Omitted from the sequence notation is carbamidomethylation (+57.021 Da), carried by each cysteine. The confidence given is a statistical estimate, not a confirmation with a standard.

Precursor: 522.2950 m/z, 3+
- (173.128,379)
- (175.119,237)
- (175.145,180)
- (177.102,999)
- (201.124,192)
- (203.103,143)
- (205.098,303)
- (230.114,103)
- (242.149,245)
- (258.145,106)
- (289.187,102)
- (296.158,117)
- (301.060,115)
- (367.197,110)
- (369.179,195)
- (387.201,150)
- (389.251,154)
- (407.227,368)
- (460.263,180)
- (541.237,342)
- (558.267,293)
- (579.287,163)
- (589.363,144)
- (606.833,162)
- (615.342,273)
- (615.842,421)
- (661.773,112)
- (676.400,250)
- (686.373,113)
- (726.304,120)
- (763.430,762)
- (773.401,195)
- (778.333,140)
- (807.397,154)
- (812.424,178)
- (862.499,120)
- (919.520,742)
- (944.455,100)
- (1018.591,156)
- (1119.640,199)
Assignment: GFIQTVGVSSSINKK (prob. 0.99)
Modifications: none; Monoisotopic mass: 1563.8621 Da; Intensity explained: 60%; Order not shown by the fragments: G1-F2, I3-Q4, S11-I12, N13-K15
What each peak is:
TV-CO internal: 173.128
a2+: 177.102
TV internal: 201.124
b2+: 205.098
QT internal: 230.114
IQ internal: 242.149
TVG internal: 258.145
y3+: 389.251
y9++: 460.263
y5+: 589.363
y12-H2O++: 615.342
y12-NH3++: 615.842
y6+: 676.400
y7+: 763.430
y8+: 862.499
y9+: 919.520
y10+: 1018.591
y11+: 1119.640

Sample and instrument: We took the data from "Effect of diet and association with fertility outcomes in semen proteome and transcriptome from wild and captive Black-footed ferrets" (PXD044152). Sampled organism(s): Mustela nigripes. Semen from wild and captive black-footed ferrets kept on different diets (wild prairie dog diet, control horsemeat diet, vitamin E supplemented diet, carcass diet) was profiled by proteomics and transcriptomics to explore links between diet, captivity and fertility. For proteomics, semen from animals of the same diet group was pooled because protein amounts were small. The protease here was trypsin.